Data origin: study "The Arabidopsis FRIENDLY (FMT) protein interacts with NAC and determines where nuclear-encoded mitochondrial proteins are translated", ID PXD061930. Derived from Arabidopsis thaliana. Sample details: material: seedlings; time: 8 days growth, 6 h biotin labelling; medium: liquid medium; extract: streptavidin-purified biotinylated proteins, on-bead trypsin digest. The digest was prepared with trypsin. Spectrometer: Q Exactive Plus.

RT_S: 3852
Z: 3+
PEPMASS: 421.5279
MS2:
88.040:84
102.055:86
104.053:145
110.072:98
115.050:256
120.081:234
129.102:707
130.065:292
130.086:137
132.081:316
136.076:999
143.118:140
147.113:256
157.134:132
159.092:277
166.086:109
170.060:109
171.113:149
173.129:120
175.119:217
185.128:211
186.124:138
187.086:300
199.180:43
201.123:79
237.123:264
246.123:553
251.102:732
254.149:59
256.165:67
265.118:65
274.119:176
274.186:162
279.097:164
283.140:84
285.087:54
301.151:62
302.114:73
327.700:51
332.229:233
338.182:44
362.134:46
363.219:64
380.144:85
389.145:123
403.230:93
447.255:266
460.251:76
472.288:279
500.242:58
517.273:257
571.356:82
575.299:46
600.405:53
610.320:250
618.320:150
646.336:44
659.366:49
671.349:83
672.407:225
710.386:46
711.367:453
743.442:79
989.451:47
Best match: SWDYTYDGKK (0.99)
Molecular formula: C58H79N13O19 | Theoretical neutral mass: 1261.5615 Da | Backbone bonds with an ion: 7 of 9 | Source protein: AT4G23670 protein (At4g23670, Q9SUR0) | Residues whose order the peaks leave open: S1-W2, G8-K9
Marked peaks:
- imm(D), 88.040
- y1-H2O, 129.102
- y1-NH3, 130.086
- imm(Y), 136.076
- y1, 147.113
- imm(W), 159.092
- a2, 246.123
- b2, 274.119
- internal-DGK, 301.151
- y3, 332.229
- internal-DYT-H2O, 362.134
- internal-DYT, 380.144
- b3, 389.145
- y4, 447.255
- y5, 610.320
- y6, 711.367
- y8, 989.451